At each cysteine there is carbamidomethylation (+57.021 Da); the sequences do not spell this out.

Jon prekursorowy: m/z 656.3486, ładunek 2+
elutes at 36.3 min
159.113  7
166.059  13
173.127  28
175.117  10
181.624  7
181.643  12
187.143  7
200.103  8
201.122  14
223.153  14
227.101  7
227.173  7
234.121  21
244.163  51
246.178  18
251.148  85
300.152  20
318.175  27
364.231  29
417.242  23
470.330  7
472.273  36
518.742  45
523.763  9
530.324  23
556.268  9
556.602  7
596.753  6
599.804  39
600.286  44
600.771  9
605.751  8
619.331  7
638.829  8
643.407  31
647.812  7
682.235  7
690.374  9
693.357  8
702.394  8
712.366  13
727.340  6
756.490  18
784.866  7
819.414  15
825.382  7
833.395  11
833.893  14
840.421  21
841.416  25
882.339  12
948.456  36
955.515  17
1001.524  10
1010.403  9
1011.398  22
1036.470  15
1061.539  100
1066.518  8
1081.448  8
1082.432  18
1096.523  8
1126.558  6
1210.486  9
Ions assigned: y2 +VK 246.178; y4 +PE 472.273; y5 +F 619.331; y6 +A 690.374; y7 +E 819.414; y8 +E 948.456; y9 +L 1061.539; y10++ +H 599.804; b2 +LH 251.148; b3 +L 364.231; b6 +EEA 693.357; b7 +F 840.421; b9 +PE 1066.518; a2 223.153
Possible sequences:
1. LHLEEAFPEVK (very strong)
Chemical formula: C61H94N14O18 | Calculated monoisotopic mass: 1310.6871 Da | Intensity explained: 37% | Cleavages seen: 8 of 10 | Protein match: Adenine phosphoribosyltransferase 1 (APT1, P49435) | Protein positions: 49-59 | Species: Saccharomyces cerevisiae | Neutral mass: 1310.683 Da

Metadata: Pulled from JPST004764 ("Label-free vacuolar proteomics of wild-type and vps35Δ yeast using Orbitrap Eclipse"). Origin (species): Saccharomyces cerevisiae. Experimental condition: strain: BY4741; material: isolated vacuoles; genotype: vps35 deletion; time: stationary phase. Enzyme used for proteolysis: trypsin. Instrument: Orbitrap Eclipse (fragmentation by HCD).